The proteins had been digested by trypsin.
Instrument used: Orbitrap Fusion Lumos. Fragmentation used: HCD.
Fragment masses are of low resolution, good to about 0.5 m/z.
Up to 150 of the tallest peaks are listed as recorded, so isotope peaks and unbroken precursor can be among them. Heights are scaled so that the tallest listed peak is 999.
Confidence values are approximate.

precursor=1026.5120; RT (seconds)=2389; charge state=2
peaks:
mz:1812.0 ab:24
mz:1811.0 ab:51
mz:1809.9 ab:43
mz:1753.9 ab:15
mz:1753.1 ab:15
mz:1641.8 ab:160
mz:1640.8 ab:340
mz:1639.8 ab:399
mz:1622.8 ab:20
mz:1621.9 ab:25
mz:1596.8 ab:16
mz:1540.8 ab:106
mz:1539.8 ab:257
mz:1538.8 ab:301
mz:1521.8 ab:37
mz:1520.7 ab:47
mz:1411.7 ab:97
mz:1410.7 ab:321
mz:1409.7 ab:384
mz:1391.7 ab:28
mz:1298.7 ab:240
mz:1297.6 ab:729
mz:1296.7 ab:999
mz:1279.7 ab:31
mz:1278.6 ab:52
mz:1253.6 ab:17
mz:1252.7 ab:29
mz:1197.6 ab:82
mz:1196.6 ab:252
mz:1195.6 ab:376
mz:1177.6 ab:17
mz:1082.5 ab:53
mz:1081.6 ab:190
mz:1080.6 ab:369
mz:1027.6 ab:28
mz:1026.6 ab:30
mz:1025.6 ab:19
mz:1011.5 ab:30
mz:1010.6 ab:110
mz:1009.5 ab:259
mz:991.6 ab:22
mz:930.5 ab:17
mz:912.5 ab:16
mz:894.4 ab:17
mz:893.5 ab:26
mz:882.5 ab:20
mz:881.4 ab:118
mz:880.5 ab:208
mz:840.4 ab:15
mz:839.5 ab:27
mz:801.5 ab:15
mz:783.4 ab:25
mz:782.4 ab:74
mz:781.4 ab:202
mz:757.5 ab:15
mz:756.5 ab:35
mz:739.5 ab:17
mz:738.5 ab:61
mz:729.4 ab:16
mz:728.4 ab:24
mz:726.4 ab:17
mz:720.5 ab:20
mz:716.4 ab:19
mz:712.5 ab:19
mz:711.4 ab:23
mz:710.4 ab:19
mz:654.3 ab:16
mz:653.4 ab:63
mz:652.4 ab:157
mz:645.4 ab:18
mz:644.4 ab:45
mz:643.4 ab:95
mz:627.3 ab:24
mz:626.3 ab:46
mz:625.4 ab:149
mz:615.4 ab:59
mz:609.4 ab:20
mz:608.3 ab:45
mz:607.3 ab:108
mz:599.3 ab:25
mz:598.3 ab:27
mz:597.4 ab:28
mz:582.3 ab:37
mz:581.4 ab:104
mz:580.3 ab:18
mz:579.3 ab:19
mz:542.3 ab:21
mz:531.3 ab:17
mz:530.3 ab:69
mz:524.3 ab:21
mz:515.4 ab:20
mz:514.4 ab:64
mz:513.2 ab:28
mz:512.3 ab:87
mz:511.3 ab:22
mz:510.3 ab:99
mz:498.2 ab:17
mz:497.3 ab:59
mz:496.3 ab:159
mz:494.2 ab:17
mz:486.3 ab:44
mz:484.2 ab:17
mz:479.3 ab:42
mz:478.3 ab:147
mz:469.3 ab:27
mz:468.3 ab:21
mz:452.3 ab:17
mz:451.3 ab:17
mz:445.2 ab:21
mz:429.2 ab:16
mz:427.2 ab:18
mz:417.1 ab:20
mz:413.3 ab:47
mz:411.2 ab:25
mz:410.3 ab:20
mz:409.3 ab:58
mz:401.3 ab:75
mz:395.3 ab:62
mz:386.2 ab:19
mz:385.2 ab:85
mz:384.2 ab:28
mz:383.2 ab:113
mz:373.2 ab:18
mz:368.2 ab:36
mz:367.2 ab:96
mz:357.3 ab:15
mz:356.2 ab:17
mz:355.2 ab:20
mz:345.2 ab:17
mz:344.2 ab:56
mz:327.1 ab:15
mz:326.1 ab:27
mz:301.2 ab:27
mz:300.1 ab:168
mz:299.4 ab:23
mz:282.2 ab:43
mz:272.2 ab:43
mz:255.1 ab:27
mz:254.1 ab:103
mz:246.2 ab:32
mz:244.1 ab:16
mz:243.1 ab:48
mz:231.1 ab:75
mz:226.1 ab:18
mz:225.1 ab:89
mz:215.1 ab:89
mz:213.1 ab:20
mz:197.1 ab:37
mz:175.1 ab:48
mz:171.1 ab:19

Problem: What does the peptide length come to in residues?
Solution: Number of residues: 19.

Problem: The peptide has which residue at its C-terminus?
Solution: Arginine, symbol R.

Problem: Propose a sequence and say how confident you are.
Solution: ELGLTEITDAEVEAATYAR (99%)

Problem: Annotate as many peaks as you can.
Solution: 175.1 -> y1, 246.2 -> y2, 409.3 -> y3, 510.3 -> y4, 581.4 -> y5, 652.4 -> y6, 781.4 -> y7, 880.5 -> y8, 1009.5 -> y9, 1080.6 -> y10, 1195.6 -> y11, 1296.7 -> y12, 1409.7 -> y13, 1538.8 -> y14, 1639.8 -> y15, 1809.9 -> y17, 243.1 -> b2, 300.1 -> b3, 413.3 -> b4, 514.4 -> b5, 643.4 -> b6, 756.5 -> b7, 991.6 -> y9-H2O, 1278.6 -> y12-H2O, 1391.7 -> y13-H2O, 1520.7 -> y14-H2O, 1621.9 -> y15-H2O, 225.1 -> b2-H2O, 282.2 -> b3-H2O, 395.3 -> b4-H2O, 496.3 -> b5-H2O, 625.4 -> b6-H2O, 738.5 -> b7-H2O, 839.5 -> b8-H2O, 215.1 -> a2, 272.2 -> a3, 385.2 -> a4, 486.3 -> a5, 615.4 -> a6, 728.4 -> a7, 410.3 -> y3 M+1, 497.3 -> b5-H2O M+1, 511.3 -> y4 M+1, 515.4 -> b5 M+1, 582.3 -> y5 M+1, 644.4 -> b6 M+1, 653.4 -> y6 M+1, 739.5 -> b7-H2O M+1, 757.5 -> b7 M+1, 782.4 -> y7 M+1, 840.4 -> b8-H2O M+1, 881.4 -> y8 M+1, 1010.6 -> y9 M+1, 1081.6 -> y10 M+1, 1196.6 -> y11 M+1, 1297.6 -> y12 M+1, 1410.7 -> y13 M+1, 1539.8 -> y14 M+1, 1640.8 -> y15 M+1, 1811.0 -> y17 M+1

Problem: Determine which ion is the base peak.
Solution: m/z 1296.7 = y12; the last 12 residues (TDAEVEAATYAR), charge 1+.